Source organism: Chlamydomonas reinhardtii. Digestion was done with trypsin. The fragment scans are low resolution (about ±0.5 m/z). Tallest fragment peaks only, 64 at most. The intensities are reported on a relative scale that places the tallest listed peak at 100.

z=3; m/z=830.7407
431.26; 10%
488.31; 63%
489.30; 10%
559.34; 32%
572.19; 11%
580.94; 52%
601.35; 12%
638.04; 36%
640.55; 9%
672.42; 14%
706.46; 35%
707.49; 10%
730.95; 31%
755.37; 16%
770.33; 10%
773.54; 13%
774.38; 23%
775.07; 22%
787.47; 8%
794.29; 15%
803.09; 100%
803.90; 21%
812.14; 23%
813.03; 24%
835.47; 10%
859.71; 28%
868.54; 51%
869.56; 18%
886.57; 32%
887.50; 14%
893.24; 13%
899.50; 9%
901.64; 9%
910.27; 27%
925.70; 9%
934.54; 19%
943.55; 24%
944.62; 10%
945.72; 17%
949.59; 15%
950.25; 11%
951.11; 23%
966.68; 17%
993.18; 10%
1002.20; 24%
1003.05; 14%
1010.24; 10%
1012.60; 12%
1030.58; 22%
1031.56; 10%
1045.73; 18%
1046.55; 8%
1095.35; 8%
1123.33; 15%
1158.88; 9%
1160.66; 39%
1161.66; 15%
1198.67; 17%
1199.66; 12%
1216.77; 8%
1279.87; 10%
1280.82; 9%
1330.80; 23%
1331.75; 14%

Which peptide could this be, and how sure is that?
MAVVAEATLGSWNPEVEFAGNAAR - 99%

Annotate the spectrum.
431.26: y4
488.31: y5
489.30: y5 iso1
559.34: y6
580.94: y11 2+
601.35: b6
638.04: y12 2+
672.42: b7
706.46: y7
707.49: y7 iso1
730.95: y13 2+
773.54: b8
774.38: y14 2+
803.09: y15 2+
835.47: y8
859.71: y16 2+
868.54: b9-H2O
869.56: b9-H2O iso1
886.57: b9
887.50: b9 iso1
893.24: b17 2+
910.27: y17 2+
934.54: y9
943.55: b10
944.62: b10 iso1
945.72: y18 2+
966.68: b18 2+
993.18: b19-H2O 2+
1002.20: b19 2+
1010.24: y19 2+
1012.60: b11-H2O
1030.58: b11 or b20 2+
1045.73: y20 2+
1095.35: y21 2+
1123.33: b22 2+
1158.88: b23 2+
1160.66: y11
1161.66: y11 iso1
1198.67: b12-H2O
1199.66: b12-H2O iso1
1216.77: b12
1330.80: b13
1331.75: b13 iso1

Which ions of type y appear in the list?
y4, y5, y6, y7, y8, y9, y11, y12, y13, y14, y15, y16, y17, y18, y19, y20 and y21.

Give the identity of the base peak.
m/z 803.09 is labelled y15 2+, which refers to the last 15 residues (GSWNPEVEFAGNAAR), charge 2+.